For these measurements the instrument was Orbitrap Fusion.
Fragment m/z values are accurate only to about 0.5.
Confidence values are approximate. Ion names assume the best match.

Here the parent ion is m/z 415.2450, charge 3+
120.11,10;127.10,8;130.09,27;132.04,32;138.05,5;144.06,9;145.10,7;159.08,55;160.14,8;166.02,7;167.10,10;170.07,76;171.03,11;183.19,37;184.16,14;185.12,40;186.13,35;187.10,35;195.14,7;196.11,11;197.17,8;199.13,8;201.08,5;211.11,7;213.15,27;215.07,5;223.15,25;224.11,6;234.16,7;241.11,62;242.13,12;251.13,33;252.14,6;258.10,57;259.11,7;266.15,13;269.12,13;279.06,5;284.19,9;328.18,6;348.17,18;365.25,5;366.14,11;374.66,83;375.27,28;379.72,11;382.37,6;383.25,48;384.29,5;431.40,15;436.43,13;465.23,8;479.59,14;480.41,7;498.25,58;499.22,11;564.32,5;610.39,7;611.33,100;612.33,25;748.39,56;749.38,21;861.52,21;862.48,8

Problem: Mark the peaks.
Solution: y1 +R[Label:13C(6)15N(4)] (185.12), y2 +V (284.19), y3 +V (383.25), y4 +D (498.25), y5 +L (611.33), y6 +H (748.39), y6++ (374.66), y1-H2O (167.10), y2-H2O (266.15), a2 (258.10), y7++ or b7++ (431.40), y7 or b7 (861.52), immonium W (159.08), y3 isotope (384.29), y4 isotope (499.22), y5 isotope (612.33), y6 isotope (749.38)

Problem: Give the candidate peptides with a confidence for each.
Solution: WVPLHLDVVR[Label:13C(6)15N(4)] (secure)

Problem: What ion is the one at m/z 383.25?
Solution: m/z 383.25, ion y3, the last 3 residues (VVR), charge 1+.